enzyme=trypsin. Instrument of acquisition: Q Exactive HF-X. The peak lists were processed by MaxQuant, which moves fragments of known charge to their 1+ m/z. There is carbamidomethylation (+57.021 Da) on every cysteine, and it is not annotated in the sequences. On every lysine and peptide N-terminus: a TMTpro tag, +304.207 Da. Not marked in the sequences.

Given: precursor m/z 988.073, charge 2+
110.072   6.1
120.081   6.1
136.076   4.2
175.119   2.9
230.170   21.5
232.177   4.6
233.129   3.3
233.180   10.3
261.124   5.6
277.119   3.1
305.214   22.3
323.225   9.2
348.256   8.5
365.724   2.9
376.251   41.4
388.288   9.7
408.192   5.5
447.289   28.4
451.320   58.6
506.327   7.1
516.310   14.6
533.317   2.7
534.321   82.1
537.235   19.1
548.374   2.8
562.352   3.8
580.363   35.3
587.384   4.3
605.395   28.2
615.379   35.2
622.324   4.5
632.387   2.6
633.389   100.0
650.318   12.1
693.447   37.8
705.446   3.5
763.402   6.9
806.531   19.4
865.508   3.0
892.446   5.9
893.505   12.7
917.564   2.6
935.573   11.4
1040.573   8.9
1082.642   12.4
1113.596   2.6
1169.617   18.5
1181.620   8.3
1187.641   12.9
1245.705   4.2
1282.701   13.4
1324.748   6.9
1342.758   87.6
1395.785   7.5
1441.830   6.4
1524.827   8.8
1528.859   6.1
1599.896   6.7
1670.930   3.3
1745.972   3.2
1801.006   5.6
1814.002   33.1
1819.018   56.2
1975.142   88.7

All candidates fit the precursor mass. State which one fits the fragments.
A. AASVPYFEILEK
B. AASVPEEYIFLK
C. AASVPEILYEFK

Final answer: A, AASVPYFEILEK.

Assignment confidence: 99%
Labelled peaks: 120.081: immonium F, 136.076: immonium Y, 233.129: int. PY-CO, 261.124: int. PY, 277.119: int. FE, 305.214: cleaved tag, 348.256: a1, 376.251: b1, 408.192: int. PYF, 447.289: b2, 451.320: y1, 506.327: a3, 516.310: b3-H2O, 534.321: b3, 537.235: int. PYFE, 562.352: y2-H2O, 580.363: y2, 605.395: a4, 615.379: b4-H2O, 633.389: b4, 650.318: int. PYFEI, 693.447: y3, 763.402: int. PYFEIL, 806.531: y4, 865.508: a6, 893.505: b6, 917.564: y5-H2O, 935.573: y5, 1040.573: b7, 1082.642: y6, 1169.617: b8, 1245.705: y7, 1282.701: b9, 1324.748: y8-H2O, 1342.758: y8, 1395.785: b10, 1441.830: y9, 1524.827: b11, 1528.859: y10, 1599.896: y11, 1975.142: precursor